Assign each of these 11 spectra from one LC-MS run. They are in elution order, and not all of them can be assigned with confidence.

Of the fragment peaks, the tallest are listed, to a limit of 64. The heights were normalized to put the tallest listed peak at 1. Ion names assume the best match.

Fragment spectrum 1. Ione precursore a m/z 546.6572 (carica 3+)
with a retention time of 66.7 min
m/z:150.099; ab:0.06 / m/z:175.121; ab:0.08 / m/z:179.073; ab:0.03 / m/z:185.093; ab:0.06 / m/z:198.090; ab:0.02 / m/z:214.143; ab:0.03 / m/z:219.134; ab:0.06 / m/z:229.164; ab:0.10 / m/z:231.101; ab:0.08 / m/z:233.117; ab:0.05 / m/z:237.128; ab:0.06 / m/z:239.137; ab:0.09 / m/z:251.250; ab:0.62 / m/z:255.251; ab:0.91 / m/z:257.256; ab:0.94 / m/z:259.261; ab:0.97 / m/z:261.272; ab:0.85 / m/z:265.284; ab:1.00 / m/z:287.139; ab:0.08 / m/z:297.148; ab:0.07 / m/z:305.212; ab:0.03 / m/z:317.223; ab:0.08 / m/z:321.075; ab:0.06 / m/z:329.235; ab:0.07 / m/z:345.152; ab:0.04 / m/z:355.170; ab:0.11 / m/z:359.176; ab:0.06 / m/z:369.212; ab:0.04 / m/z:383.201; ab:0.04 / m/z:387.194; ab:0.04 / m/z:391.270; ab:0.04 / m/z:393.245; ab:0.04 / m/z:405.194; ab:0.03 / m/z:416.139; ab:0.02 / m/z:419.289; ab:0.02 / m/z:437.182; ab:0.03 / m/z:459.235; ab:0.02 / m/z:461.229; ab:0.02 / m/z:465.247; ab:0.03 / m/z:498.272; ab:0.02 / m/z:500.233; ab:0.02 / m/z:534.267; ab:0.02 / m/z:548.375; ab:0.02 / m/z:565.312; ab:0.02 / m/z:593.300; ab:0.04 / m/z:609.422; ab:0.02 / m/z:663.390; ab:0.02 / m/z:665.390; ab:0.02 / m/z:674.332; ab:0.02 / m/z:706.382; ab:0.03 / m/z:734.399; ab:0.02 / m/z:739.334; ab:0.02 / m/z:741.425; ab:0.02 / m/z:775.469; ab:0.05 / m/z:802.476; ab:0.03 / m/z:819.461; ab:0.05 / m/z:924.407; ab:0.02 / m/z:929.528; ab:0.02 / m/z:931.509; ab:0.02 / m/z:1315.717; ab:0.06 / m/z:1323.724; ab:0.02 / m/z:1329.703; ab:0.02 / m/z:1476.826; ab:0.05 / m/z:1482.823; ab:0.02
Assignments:
| m/z | ion |
|---|---|
| 175.121 | y1+ |
| 387.194 | y3+ |
| 465.247 | b1+ |
| 593.300 | b2+ |
| 706.382 | b3+ |
| 819.461 | b4+ |
| 185.093 | y3-H2O++ |
| 802.476 | y4-NH3+ |
| 565.312 | a2+ |
| 305.212 | cleaved tag |
Top candidate: [TMTpro]-C[Carbamidomethyl]QLIK[TMTpro]PDR 90%
Modified residues: a TMTpro tag on the N-terminus, carbamidomethylation on C1 and a TMTpro tag on K5
Matched intensity: 5%

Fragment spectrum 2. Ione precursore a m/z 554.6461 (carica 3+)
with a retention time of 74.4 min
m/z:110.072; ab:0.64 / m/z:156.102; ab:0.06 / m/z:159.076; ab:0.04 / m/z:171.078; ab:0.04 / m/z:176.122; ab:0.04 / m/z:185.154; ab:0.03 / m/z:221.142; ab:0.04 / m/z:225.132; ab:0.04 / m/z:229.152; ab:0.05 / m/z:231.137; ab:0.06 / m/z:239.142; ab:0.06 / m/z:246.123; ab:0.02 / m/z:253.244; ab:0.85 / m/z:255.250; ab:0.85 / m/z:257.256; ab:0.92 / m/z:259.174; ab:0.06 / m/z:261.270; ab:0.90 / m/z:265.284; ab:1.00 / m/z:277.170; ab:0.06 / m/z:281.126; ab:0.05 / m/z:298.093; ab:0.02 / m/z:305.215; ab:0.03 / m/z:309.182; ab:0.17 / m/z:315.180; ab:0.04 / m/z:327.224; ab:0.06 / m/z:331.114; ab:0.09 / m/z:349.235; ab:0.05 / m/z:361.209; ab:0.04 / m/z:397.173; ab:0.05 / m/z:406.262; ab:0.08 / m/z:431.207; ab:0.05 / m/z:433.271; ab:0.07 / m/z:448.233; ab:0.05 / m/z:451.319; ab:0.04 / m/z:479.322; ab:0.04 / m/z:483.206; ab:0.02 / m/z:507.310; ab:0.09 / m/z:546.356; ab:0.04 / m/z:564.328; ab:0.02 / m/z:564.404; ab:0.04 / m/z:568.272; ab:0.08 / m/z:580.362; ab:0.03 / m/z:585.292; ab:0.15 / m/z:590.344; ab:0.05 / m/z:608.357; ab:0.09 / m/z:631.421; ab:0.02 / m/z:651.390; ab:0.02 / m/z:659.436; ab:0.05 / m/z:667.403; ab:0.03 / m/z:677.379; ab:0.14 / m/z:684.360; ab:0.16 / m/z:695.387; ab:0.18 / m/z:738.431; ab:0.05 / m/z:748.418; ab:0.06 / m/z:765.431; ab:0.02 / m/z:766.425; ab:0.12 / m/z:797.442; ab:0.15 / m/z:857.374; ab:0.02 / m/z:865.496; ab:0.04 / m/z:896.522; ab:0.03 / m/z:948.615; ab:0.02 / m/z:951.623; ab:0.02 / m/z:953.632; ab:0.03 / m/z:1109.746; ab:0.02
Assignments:
| m/z | ion |
|---|---|
| 448.233 | y3+ |
| 585.292 | y4+ |
| 684.360 | y5+ |
| 797.442 | y6+ |
| 406.262 | b1+ |
| 507.310 | b2+ |
| 608.357 | b3+ |
| 695.387 | b4+ |
| 766.425 | b5+ |
| 865.496 | b6+ |
| 431.207 | y3-NH3+ |
| 590.344 | b3-H2O+ |
| 677.379 | b4-H2O+ |
| 748.418 | b5-H2O+ |
| 580.362 | a3+ |
| 738.431 | a5+ |
| 110.072 | immonium H |
| 305.215 | cleaved tag |
Top candidate: [TMTpro]-TTTSAVIVHC[Carbamidomethyl]LR 99%
Modified residues: a TMTpro tag on the N-terminus and carbamidomethylation on C10
Matched intensity: 26%

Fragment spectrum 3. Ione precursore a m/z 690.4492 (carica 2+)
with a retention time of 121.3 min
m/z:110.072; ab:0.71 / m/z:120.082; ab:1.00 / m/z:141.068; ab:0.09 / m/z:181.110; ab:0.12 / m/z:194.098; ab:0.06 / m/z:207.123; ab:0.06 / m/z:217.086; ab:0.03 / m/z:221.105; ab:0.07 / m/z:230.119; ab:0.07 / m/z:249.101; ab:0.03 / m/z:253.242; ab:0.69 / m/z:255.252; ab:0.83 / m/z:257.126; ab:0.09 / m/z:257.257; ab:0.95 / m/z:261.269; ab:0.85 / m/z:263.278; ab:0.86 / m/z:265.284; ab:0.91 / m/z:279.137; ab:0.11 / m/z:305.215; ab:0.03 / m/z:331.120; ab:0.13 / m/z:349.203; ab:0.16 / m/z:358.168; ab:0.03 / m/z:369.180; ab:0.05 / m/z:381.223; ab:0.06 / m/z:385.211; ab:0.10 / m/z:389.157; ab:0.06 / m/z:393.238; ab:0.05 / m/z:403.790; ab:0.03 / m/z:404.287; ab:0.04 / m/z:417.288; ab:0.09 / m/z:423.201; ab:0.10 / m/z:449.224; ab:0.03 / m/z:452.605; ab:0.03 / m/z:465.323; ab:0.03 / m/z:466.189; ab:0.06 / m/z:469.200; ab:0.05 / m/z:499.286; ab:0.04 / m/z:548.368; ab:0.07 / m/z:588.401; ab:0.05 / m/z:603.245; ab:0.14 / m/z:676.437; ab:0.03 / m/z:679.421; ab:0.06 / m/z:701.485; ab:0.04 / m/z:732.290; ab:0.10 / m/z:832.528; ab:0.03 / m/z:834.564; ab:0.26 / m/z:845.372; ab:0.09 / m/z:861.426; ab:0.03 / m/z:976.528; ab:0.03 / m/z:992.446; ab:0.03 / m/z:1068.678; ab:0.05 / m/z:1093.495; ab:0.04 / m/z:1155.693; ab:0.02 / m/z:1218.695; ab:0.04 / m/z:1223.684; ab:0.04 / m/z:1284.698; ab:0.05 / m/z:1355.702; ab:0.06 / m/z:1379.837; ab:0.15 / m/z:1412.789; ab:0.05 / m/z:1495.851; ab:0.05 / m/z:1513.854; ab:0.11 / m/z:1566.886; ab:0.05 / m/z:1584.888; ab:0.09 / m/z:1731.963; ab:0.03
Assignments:
| m/z | ion |
|---|---|
| 548.368 | y2+ |
| 679.421 | y3+ |
| 404.287 | b1+ |
| 588.401 | b3+ |
| 701.485 | b4+ |
| 832.528 | b5+ |
| 305.215 | cleaved tag |
Top candidate: [TMTpro]-VLAIMPK[TMTpro] 90%
Modified residues: a TMTpro tag on the N-terminus and a TMTpro tag on K7
Matched intensity: 3%

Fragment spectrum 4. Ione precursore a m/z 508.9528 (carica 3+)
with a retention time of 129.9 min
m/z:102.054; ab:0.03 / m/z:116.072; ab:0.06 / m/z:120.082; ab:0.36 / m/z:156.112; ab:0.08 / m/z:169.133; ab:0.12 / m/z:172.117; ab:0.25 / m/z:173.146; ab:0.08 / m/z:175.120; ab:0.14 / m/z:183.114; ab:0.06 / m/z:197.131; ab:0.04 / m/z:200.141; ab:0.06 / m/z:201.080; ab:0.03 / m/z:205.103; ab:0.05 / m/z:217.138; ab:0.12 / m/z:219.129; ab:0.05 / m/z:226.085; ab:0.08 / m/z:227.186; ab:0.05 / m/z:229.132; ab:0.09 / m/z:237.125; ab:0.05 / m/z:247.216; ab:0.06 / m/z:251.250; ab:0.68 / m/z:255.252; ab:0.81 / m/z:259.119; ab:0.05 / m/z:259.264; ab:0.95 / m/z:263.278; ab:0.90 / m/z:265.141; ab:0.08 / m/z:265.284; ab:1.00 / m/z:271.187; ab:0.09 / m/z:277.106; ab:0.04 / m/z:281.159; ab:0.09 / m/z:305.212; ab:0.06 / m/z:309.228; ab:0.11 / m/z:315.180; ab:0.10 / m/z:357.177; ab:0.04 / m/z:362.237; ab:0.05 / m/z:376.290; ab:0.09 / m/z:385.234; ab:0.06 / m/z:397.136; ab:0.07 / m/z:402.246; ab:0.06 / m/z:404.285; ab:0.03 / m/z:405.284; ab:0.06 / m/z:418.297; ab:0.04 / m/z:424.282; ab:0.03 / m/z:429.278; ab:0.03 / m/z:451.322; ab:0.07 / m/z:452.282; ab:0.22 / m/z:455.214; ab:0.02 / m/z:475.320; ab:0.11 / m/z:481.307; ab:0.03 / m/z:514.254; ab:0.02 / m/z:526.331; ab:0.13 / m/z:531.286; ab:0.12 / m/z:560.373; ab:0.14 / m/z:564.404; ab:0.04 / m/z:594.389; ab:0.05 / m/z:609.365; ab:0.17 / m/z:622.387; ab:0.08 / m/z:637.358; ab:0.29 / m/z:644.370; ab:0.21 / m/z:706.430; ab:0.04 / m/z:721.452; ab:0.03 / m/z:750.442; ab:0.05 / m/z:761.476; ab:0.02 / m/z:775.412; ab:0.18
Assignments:
| m/z | ion |
|---|---|
| 175.120 | y1+ |
| 402.246 | y3+ |
| 531.286 | y4+ |
| 644.370 | y5+ |
| 775.412 | y6+ |
| 452.282 | b1+ |
| 637.358 | b3+ |
| 750.442 | b4+ |
| 514.254 | y4-NH3+ |
| 424.282 | a1+ |
| 481.307 | a2+ |
| 609.365 | a3+ |
| 357.177 | int. IEN |
| 102.054 | immonium E |
| 120.082 | immonium F |
| 305.212 | cleaved tag |
Top candidate: [TMTpro]-FGQIMIENLR 99%
Modified residues: a TMTpro tag on the N-terminus
Matched intensity: 21%

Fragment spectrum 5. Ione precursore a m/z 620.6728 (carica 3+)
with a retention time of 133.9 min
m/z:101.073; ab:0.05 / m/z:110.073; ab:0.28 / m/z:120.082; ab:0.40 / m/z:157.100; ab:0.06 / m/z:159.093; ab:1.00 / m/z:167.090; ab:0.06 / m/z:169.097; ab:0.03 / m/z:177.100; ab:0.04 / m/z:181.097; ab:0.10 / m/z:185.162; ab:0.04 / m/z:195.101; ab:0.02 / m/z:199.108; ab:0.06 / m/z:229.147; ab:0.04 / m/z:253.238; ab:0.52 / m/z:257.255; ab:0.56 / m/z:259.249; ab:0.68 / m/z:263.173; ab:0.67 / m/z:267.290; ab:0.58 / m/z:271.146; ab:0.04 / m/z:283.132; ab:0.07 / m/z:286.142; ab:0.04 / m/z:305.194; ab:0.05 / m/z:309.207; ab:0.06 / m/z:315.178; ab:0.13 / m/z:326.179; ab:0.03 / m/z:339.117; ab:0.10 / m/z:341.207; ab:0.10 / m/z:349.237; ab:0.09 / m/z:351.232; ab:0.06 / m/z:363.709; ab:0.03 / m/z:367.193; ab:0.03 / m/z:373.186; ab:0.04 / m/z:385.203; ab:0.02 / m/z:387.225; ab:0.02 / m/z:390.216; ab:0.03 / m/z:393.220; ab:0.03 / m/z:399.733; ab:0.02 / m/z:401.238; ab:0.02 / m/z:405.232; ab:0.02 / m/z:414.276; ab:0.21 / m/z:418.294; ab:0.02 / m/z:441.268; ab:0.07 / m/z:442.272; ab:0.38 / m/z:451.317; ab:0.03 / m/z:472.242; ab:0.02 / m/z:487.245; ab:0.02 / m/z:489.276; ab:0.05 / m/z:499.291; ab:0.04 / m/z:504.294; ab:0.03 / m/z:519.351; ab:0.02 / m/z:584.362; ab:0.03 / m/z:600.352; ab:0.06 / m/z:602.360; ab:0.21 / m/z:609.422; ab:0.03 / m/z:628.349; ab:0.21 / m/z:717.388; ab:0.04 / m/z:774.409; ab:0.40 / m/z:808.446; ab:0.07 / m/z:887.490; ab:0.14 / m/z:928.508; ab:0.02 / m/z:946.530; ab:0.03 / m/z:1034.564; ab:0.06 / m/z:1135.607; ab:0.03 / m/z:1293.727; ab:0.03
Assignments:
| m/z | ion |
|---|---|
| 489.276 | y5+ |
| 602.360 | y6+ |
| 717.388 | y7+ |
| 774.409 | y8+ |
| 887.490 | y9+ |
| 1034.564 | y10+ |
| 1135.607 | y11+ |
| 442.272 | b1+ |
| 628.349 | b2+ |
| 315.178 | y3-H2O+ |
| 373.186 | y4-NH3+ |
| 808.446 | b4-H2O+ |
| 414.276 | a1+ |
| 600.352 | a2+ |
| 181.097 | int. PT-H2O |
| 199.108 | int. PT |
| 110.073 | immonium H |
| 120.082 | immonium F |
| 159.093 | immonium W |
Top candidate: [TMTpro]-HWPTFIGDIVGASR 99%
Modified residues: a TMTpro tag on the N-terminus
Matched intensity: 46%

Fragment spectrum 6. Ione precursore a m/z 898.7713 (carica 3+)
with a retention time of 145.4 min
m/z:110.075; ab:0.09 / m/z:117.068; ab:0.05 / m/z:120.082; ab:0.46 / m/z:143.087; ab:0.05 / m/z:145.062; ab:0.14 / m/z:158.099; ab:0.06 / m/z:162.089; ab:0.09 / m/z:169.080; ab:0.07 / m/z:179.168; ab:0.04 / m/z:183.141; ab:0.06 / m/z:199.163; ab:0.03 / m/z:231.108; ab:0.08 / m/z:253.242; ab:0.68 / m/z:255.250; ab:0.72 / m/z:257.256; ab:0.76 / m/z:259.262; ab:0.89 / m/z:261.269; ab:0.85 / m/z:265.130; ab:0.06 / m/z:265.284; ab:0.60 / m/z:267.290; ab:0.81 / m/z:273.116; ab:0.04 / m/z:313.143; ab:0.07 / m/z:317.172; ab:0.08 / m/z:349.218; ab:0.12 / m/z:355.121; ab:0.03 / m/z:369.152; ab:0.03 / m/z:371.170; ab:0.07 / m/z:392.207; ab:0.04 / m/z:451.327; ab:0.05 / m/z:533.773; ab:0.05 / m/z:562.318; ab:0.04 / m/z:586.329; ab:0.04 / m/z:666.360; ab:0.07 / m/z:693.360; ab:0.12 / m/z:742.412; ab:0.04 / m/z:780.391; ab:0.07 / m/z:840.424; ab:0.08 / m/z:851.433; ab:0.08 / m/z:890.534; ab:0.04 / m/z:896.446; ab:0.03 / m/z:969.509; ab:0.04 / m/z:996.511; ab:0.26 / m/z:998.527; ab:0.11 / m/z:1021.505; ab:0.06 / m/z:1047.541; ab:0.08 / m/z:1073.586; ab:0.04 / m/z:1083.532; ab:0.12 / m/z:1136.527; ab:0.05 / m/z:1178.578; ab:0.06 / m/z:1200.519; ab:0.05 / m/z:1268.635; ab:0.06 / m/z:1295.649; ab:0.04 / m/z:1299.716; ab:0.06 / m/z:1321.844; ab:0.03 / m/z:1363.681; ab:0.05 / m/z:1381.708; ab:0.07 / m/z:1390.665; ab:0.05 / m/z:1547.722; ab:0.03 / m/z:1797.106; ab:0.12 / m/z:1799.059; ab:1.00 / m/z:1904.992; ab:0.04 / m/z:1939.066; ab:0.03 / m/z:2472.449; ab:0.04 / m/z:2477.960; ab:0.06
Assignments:
| m/z | ion |
|---|---|
| 666.360 | y6+ |
| 780.391 | y7+ |
| 851.433 | y8+ |
| 1200.519 | y11+ |
| 693.360 | b3+ |
| 840.424 | b4+ |
| 996.511 | b6+ |
| 1083.532 | b7+ |
| 1268.635 | b9+ |
| 1381.708 | b10+ |
| 1021.505 | y10-CH4SO+ |
| 1136.527 | y11-CH4SO+ |
| 1363.681 | b10-H2O+ |
| 120.082 | immonium F |
Top candidate: [TMTpro]-LC[Carbamidomethyl]DFGVSGQLIDSM[Oxidation]ANSFVGTR 90%
Modified residues: a TMTpro tag on the N-terminus, carbamidomethylation on C2 and oxidation on M14
Matched intensity: 15%

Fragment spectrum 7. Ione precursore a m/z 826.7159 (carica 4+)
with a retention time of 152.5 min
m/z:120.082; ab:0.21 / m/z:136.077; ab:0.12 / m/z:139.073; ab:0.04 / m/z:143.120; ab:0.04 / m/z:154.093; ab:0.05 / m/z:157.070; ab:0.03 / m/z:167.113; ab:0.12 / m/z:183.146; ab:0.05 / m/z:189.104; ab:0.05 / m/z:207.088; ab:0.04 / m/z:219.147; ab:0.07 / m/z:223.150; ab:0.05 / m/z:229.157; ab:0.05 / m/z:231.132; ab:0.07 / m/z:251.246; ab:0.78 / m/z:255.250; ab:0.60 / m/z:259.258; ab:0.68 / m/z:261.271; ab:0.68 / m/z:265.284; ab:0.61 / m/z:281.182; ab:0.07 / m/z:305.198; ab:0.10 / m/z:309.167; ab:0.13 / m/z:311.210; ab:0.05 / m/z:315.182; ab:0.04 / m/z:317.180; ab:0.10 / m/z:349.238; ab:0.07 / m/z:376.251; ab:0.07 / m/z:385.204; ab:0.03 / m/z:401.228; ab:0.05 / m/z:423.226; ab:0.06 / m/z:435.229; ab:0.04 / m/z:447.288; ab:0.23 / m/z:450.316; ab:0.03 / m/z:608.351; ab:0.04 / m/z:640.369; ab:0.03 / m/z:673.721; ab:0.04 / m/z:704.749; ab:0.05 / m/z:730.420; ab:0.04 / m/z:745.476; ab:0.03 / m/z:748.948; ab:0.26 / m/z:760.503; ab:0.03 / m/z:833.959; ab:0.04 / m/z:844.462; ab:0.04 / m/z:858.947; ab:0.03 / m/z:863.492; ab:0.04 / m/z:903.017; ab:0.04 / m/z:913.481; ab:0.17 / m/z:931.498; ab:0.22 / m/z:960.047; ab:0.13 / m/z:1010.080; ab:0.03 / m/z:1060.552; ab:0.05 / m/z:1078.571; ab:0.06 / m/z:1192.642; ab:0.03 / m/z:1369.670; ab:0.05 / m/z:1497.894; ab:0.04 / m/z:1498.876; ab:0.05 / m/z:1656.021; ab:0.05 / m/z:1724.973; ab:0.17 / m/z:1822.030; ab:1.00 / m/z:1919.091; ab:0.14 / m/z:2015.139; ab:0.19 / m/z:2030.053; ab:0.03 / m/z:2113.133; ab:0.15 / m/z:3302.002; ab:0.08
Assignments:
| m/z | ion |
|---|---|
| 311.210 | y6+++ |
| 748.948 | y13++ |
| 1724.973 | y15+ |
| 1822.030 | y16+ |
| 1919.091 | y17+ |
| 960.047 | y17++ |
| 640.369 | y17+++ |
| 376.251 | b1+ |
| 447.288 | b2+ |
| 730.420 | b4+ |
| 844.462 | b5+ |
| 931.498 | b6+ |
| 1078.571 | b7+ |
| 903.017 | y16-NH3++ |
| 913.481 | b6-H2O+ |
| 1060.552 | b7-H2O+ |
| 120.082 | immonium F |
Top candidate: [TMTpro]-AAPWNSFLPPPPPMPGSGLGPGK[TMTpro]PGLR 90%
Modified residues: a TMTpro tag on the N-terminus and a TMTpro tag on K23
Matched intensity: 33%

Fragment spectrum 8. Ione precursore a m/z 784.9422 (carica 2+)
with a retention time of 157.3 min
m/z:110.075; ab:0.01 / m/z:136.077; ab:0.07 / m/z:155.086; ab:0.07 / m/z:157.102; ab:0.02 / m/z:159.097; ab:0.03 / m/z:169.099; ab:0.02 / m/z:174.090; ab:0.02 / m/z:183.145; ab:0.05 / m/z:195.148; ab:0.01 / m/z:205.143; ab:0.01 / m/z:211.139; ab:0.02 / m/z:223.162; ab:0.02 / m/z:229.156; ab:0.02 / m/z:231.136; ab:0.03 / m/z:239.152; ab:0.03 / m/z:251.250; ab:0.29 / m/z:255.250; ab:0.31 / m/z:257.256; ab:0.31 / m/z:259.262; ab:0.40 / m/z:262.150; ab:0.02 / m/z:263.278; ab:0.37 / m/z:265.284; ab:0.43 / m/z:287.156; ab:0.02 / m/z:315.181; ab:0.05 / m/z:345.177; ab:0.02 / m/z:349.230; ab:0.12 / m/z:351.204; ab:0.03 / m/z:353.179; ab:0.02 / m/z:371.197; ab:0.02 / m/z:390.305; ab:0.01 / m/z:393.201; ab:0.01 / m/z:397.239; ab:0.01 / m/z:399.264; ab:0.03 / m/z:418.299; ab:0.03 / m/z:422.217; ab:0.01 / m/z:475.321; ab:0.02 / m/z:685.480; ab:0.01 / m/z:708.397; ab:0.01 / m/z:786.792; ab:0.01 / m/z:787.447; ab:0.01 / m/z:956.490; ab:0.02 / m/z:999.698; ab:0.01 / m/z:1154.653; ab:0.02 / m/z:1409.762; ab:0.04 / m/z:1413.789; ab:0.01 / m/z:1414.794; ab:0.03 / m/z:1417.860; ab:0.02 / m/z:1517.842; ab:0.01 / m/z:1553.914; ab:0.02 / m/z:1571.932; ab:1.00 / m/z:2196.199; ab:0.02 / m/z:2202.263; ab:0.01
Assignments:
| m/z | ion |
|---|---|
| 136.077 | immonium Y |
Top candidate: [TMTpro]-MYNEIVNLLR 60%

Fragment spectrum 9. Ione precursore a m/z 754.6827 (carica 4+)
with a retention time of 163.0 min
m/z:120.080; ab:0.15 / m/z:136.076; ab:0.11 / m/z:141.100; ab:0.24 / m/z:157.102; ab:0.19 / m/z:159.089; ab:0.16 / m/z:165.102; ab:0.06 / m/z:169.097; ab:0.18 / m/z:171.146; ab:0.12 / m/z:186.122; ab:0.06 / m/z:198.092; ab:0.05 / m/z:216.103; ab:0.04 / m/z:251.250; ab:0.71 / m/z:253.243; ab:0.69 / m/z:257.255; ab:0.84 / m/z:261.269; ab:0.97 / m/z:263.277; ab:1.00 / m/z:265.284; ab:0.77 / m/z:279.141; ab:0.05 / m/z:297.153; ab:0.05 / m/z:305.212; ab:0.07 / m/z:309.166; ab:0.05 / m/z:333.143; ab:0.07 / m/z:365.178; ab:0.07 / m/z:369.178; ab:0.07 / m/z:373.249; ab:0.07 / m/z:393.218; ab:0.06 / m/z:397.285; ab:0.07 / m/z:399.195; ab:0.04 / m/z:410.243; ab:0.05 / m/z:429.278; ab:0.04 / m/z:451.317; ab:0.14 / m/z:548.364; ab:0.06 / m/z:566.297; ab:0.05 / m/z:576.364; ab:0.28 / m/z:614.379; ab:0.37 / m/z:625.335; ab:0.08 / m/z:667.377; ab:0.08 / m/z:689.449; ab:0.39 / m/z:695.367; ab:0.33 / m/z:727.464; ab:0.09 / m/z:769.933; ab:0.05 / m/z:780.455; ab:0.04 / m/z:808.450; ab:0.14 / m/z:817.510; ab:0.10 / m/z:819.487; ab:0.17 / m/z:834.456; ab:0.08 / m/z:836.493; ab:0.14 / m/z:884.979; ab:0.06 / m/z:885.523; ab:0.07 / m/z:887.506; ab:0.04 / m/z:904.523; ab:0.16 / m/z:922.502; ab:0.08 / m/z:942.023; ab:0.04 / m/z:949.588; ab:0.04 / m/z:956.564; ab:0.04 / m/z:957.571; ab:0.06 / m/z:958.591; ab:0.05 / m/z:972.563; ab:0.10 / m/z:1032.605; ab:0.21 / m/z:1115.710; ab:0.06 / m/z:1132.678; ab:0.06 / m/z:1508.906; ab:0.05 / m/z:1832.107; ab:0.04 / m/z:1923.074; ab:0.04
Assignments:
| m/z | ion |
|---|---|
| 451.317 | y1+ |
| 614.379 | y2+ |
| 727.464 | y3+ |
| 972.563 | y6+ |
| 576.364 | b3+ |
| 689.449 | b4+ |
| 817.510 | b5+ |
| 1032.605 | b8+ |
| 884.979 | y14-NH3++ |
| 887.506 | b6-NH3+ |
| 957.571 | b7-H2O+ |
| 548.364 | a3+ |
| 136.076 | immonium Y |
| 305.212 | cleaved tag |
Top candidate: [TMTpro]-ISALQSAGVVVSMSPAQLGSTIYK[TMTpro] 90%
Modified residues: a TMTpro tag on the N-terminus and a TMTpro tag on K24
Matched intensity: 19%
Protein: Succinate--CoA ligase [ADP/GDP-forming] subunit alpha, mitochondrial (Suclg1, A0A8C2LLF2)

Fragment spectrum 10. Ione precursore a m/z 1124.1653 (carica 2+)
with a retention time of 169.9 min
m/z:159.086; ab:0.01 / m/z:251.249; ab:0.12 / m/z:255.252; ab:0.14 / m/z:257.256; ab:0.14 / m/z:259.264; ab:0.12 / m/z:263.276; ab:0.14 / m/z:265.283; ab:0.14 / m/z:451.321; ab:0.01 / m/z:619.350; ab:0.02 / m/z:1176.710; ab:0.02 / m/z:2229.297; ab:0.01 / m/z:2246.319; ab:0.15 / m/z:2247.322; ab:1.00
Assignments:
| m/z | ion |
|---|---|
| 451.321 | y1+ |
| 1176.710 | y8+ |
| 619.350 | b2+ |
| 2247.322 | prec+ |
Top candidate: [TMTpro]-QWPELIPTLVESVK[TMTpro] 60%

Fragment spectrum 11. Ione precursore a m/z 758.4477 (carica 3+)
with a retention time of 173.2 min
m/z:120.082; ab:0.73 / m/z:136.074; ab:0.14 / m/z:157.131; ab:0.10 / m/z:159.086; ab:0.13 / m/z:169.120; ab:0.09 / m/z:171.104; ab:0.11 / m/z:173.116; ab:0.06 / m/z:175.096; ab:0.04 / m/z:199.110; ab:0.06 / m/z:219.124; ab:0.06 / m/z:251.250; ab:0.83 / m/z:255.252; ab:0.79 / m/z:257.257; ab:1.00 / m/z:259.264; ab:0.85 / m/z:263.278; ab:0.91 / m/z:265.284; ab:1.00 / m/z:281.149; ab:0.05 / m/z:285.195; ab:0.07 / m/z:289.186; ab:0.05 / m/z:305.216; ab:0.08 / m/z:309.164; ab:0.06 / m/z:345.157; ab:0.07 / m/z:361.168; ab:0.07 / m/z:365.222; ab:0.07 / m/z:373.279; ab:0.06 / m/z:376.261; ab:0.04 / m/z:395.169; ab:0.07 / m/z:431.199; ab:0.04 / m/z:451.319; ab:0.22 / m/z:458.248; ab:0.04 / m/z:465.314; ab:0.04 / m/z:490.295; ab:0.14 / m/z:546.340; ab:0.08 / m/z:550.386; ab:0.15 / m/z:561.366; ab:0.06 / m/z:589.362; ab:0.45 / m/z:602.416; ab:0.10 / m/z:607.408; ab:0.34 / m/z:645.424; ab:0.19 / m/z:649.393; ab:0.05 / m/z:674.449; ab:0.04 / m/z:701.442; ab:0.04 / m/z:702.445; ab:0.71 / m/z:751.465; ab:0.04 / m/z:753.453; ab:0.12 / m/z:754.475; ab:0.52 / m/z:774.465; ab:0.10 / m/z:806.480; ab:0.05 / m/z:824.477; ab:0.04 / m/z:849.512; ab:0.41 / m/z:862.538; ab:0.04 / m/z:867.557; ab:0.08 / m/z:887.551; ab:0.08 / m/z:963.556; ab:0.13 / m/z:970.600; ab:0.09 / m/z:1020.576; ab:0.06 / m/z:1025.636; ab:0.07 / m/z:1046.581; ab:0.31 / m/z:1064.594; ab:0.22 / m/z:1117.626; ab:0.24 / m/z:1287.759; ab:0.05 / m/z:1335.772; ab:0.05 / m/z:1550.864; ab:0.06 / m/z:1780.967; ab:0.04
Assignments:
| m/z | ion |
|---|---|
| 451.319 | y1+ |
| 550.386 | y2+ |
| 607.408 | y3+ |
| 754.475 | y4+ |
| 867.557 | y5+ |
| 1025.636 | y7+ |
| 490.295 | b2+ |
| 589.362 | b3+ |
| 702.445 | b4+ |
| 849.512 | b5+ |
| 963.556 | b6+ |
| 1064.594 | b7+ |
| 1117.626 | b8-H2O+ |
| 561.366 | a3+ |
| 674.449 | a4+ |
| 120.082 | immonium F |
| 305.216 | cleaved tag |
Top candidate: [TMTpro]-ANVIFNTALGTIFGVK[TMTpro] 90%
Modified residues: a TMTpro tag on the N-terminus and a TMTpro tag on K16
Matched intensity: 35%
Probably mixed in: [TMTpro]-QLVLETLYALASNTK[TMTpro], charge 3, m/z 758.12; its peaks: b3+ 645.424, y5+ 824.477, b5+ 887.551, b9+ 1335.772

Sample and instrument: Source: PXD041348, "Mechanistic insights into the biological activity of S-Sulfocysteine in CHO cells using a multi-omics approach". Source species: Cricetulus griseus. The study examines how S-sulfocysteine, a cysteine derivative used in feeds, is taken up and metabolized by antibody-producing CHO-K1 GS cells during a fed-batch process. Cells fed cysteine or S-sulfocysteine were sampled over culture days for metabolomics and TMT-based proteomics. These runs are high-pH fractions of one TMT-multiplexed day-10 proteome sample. Sample details: run type: fraction series; strain: CHO-K1 GS; material: cells; extract: tryptic peptides, high pH reversed-phase fraction; fraction: fraction 4. The protease here was trypsin. Recorded on timsTOF Pro.